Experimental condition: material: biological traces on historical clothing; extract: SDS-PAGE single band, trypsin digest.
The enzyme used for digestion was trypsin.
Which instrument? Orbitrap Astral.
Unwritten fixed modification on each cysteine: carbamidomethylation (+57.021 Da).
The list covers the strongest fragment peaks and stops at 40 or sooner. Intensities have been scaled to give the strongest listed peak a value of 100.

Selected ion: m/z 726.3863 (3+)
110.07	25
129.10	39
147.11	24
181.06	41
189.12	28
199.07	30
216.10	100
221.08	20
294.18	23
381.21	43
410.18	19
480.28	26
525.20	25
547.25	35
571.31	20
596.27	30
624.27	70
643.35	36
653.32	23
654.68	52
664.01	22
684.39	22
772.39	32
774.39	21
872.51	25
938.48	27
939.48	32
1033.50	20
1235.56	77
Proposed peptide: SGHQDVPKEDVIIEKAEIIG
Confidence: 0.90
Other possibilities: none close
Modified residues: none
Monoisotopic mass: 2176.1376 Da
Precursor error: -0.2 ppm
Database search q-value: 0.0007
Stretches of unproven order: S1-Q4, P7-D10, V11-I12, I13-E14, K15-E17, I19-G20
Interpreted peaks: immonium H at 110.07; y2 at 189.12; b4 at 410.18; b5 at 525.20; b10++ at 547.25; b6 at 624.27; b12++ at 653.32; b14++ at 774.39; y8 at 872.51; b17++ at 938.48
Likely interfering peptide: SQSDNFEYVSFK (2+), giving y1 at 147.11; b2 at 216.10; y2 at 294.18; y3 at 381.21; y4 at 480.28; y5 at 643.35; y6 at 772.39; y8 at 1033.50; y10 at 1235.56